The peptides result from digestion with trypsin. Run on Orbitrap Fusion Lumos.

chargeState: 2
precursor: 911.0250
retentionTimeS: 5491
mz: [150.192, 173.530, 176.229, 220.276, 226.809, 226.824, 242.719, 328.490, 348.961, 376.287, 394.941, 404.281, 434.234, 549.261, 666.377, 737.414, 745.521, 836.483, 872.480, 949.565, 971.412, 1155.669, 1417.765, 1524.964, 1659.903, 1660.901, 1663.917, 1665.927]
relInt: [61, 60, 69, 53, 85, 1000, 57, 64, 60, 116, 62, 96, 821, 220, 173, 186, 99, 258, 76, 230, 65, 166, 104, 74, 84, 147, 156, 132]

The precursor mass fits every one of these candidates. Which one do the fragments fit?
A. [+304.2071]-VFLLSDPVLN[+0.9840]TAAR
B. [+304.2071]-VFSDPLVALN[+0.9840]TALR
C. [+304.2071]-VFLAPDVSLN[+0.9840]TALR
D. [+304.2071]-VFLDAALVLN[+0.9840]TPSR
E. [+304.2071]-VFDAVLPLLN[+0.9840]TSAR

E, that is, [+304.2071]-VFDAVLPLLN[+0.9840]TSAR.

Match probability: 99%
Explained peaks: 376.287 is a1; 404.281 is b1; 434.234 is y4; 549.261 is y5; 666.377 is b3; 737.414 is b4; 836.483 is b5; 872.480 is y8; 949.565 is b6; 1155.669 is y11; 1417.765 is y13